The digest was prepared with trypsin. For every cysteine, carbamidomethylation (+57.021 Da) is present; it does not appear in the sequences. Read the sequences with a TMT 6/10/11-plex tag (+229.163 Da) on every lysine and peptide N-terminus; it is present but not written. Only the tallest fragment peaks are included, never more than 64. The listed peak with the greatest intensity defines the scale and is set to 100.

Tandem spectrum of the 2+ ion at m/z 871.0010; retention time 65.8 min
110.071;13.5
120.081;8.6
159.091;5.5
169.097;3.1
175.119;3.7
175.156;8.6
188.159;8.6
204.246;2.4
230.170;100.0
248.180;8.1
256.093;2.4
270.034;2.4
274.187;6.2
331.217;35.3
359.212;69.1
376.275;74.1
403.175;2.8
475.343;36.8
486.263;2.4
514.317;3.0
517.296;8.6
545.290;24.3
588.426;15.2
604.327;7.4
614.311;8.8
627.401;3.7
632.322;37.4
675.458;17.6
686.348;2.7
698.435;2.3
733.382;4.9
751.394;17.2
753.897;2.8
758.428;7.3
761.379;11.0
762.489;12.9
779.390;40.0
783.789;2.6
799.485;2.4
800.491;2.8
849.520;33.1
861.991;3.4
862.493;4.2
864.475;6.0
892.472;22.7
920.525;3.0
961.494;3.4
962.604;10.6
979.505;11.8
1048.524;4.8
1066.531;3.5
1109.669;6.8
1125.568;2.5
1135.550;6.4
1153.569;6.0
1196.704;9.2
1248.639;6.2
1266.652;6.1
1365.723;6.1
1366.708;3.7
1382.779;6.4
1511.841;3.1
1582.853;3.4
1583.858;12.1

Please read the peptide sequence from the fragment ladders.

With m/z 871.0010 and charge 2+, the precursor has a neutral mass of 1739.987 Da.

y ions: C-terminus first, starting mass water plus a proton (19.018):
y1 376.275: +357.257 = K(+229.16)
y2 475.343: +99.068 = V
y3 588.426: +113.083 = L/I
y4 675.458: +87.032 = S
y5 762.489: +87.031 = S
y6 849.520: +87.031 = S
y7 962.604: +113.084 = L/I
y8 1109.669: +147.065 = F
y9 1196.704: +87.035 = S
y10 1382.779: +186.075 = W
Remainder from the last y ion to MH+: 358.22 = E with the terminal +229.16

b-ion ladder, read starting at the N-terminus, from a single proton (1.007):
b1 359.212: +358.205 = E with the terminal +229.16
b2 545.290: +186.078 = W
b3 632.322: +87.032 = S
b4 779.390: +147.068 = F
b5 892.472: +113.082 = L/I
b6 979.505: +87.033 = S
b7 1066.531: +87.026 = S
b8 1153.569: +87.038 = S
b9 1266.652: +113.083 = L/I
b10 1365.723: +99.071 = V
Remaining mass between the last b ion and MH+ - H2O: 357.26 = K(+229.16)

Sequence matched: EWSFISSSLVK (theoretical mass 1739.986 Da). The steps do not tell L from I, so the letters chosen there are not shown by the ladders.

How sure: 99%
Peaks accounted for: 230.170 [intact tag] | 376.275 [y1] | 359.212 [b1] | 779.390 [b4] | 632.322 [b3] | 475.343 [y2] | 331.217 [a1] | 849.520 [y6] | 545.290 [b2] | 892.472 [b5] | 675.458 [y4] | 751.394 [a4] | 588.426 [y3] | 762.489 [y5] | 979.505 [b6] | 761.379 [b4-H2O] | 962.604 [y7] | 1196.704 [y9] | 614.311 [b3-H2O] | 120.081 [imm. F] | 517.296 [a2] | 604.327 [a3] | 1109.669 [y8] | 1135.550 [b8-H2O] | 1382.779 [y10] | 1248.639 [b9-H2O] | 1266.652 [b9] | 1365.723 [b10] | 864.475 [a5] | 1153.569 [b8] | 159.091 [imm. W] | 1048.524 [b7-H2O] | 862.493 [prec-H2O²⁺+i] | 1066.531 [b7] | 861.991 [prec-H2O²⁺] | 961.494 [b6-H2O] | 1125.568 [a8]